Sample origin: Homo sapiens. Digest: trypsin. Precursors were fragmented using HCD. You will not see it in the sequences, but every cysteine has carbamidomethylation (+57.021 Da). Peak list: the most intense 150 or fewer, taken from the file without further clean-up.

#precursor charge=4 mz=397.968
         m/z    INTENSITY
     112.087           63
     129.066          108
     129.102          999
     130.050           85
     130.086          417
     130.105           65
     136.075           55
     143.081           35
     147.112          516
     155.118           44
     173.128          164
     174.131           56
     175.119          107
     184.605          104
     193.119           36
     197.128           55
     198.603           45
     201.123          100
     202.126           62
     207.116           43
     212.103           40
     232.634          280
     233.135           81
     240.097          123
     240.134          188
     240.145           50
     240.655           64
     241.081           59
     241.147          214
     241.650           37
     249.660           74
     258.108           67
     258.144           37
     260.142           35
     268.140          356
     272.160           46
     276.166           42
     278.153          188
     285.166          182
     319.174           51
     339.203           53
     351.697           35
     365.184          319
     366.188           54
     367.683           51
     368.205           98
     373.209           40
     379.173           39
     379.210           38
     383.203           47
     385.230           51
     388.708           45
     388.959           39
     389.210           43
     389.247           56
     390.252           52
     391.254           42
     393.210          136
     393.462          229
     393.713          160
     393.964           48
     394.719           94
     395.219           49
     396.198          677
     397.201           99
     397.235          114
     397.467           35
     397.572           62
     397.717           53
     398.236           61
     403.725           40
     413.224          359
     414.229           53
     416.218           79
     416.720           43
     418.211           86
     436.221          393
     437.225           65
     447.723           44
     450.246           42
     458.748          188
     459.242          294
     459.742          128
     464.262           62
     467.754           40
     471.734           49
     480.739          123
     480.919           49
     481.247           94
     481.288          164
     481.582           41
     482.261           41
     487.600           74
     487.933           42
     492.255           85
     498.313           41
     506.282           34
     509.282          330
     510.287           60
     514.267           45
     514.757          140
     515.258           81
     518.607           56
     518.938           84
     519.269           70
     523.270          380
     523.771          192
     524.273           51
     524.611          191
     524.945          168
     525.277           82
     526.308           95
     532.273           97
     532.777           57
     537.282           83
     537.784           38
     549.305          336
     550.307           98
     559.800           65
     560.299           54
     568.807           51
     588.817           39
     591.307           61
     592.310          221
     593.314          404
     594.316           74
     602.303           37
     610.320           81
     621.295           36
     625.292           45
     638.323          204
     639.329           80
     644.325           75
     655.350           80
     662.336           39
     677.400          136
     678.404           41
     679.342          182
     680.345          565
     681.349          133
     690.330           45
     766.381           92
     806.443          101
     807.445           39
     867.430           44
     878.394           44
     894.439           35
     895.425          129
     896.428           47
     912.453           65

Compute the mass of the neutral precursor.
Multiplying (m/z − 1.00728) by 4 gives a neutral mass of 1587.843 Da.

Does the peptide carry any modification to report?
Nope.

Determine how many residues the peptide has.
13 residues.

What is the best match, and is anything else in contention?
  QRQIEQEKLASMK (very high, 99%)

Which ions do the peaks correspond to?
- 112.087: immonium R-NH3
- 129.102: y1-H2O
- 130.086: y1-NH3
- 130.105: y1-H2O iso1
- 147.112: y1
- 198.603: b3-NH3^2+
- 207.116: b3^2+
- 240.097: internal EQ-H2O
- 240.134: internal EK-H2O
- 258.108: internal EQ
- 258.144: internal EK
- 260.142: y2-H2O
- 268.140: b2-NH3
- 272.160: internal LAS
- 278.153: y2
- 285.166: b2
- 319.174: b5-H2O^2+
- 339.203: y6^2+
- 365.184: y3
- 366.188: y3 iso1
- 383.203: b6-H2O^2+
- 385.230: a3
- 393.462: precursor-H2O^4+
- 393.713: precursor-NH3^4+
- 393.964: precursor-NH3^4+ iso1
- 396.198: b3-NH3
- 397.201: b3-NH3 iso1
- 403.725: y7^2+
- 413.224: b3
- 414.229: b3 iso1
- 418.211: y4-H2O
- 436.221: y4
- 437.225: y4 iso1
- 447.723: b7-H2O^2+
- 458.748: y8-H2O^2+
- 459.242: y8-NH3^2+
- 459.742: y8-NH3^2+ iso1
- 467.754: y8^2+
- 487.600: y12^3+
- 487.933: y12^3+ iso1
- 498.313: a4
- 509.282: b4-NH3
- 510.287: b4-NH3 iso1
- 523.270: y9-H2O^2+
- 523.771: y9-H2O^2+ iso1
- 524.273: y9-H2O^2+ iso2
- 526.308: b4
- 532.273: y9^2+
- 532.777: y9^2+ iso1
- 549.305: y5
- 550.307: y5 iso1
- 568.807: b9-NH3^2+
- 588.817: y10^2+
- 638.323: b5-NH3
- 639.329: b5-NH3 iso1
- 655.350: b5
- 677.400: y6
- 678.404: y6 iso1
- 766.381: b6-NH3
- 806.443: y7
- 807.445: y7 iso1
- 894.439: b7-H2O
- 895.425: b7-NH3
- 896.428: b7-NH3 iso1
- 912.453: b7

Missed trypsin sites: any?
n = 2; after R2 and K8.

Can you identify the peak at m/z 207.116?
That peak, m/z 207.116, is b3^2+: the first 3 residues (QRQ), charge 2+.

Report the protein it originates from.
Serine/arginine repetitive matrix protein 1 (SRRM1, Q8IYB3), residues 133 to 145.